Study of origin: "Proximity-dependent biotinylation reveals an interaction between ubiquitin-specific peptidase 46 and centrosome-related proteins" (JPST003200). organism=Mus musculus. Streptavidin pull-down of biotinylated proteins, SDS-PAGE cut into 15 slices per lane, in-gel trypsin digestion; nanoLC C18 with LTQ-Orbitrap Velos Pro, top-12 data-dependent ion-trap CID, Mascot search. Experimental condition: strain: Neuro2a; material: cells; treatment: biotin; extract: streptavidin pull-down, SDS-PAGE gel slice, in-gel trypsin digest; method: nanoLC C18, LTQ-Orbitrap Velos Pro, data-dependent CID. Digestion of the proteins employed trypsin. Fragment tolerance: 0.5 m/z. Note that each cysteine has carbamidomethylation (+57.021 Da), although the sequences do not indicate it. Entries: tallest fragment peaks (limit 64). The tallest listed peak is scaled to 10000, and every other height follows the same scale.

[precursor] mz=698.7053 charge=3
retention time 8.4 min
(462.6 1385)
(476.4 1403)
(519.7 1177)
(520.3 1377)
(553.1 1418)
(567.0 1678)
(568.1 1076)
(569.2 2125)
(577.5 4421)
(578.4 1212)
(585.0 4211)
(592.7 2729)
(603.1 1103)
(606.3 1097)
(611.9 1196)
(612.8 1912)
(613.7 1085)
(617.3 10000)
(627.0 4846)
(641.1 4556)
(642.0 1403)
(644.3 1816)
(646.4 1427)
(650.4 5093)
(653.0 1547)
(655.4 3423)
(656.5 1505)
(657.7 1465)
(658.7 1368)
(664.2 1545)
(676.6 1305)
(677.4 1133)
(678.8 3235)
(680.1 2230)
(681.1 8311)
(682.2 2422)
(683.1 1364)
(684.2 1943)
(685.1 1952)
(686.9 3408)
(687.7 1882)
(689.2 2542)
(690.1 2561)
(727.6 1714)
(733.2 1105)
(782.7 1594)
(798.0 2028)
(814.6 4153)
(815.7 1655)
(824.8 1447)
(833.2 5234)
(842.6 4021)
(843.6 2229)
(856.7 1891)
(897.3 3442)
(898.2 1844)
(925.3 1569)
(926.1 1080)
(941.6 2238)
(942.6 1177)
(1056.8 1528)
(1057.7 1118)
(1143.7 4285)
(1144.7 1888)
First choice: MGIKTVAIHSDVDASSVHVK
Confidence: secure
Other possibilities: n/a
Modifications: none
Calculated mass: 2093.0939 Da
Precursor mass error: +0.1 ppm
Matched intensity: 49%
Backbone bonds with an ion: 14 of 19
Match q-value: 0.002
Protein match: Propionyl-CoA carboxylase alpha chain, mitochondrial (Pcca, Q91ZA3)
Observed mass: 2093.094 Da
Ion assignments: 476.4 [b9++]; 577.5 [b11++]; 617.3 [b18+++]; 627.0 [b12++]; 641.1 [y12++]; 650.4 [b19+++]; 655.4 [y19+++]; 727.6 [y7]; 733.2 [y14++]; 782.7 [y15++]; 814.6 [b8]; 815.7 [b8 isotope]; 833.2 [y16++]; 842.6 [y8]; 843.6 [y8 isotope]; 856.7 [b17++]; 897.3 [y17++]; 925.3 [b18++]; 941.6 [y9]; 942.6 [y9 isotope]; 1056.8 [y10]; 1057.7 [y10 isotope]; 1143.7 [y11]; 1144.7 [y11 isotope]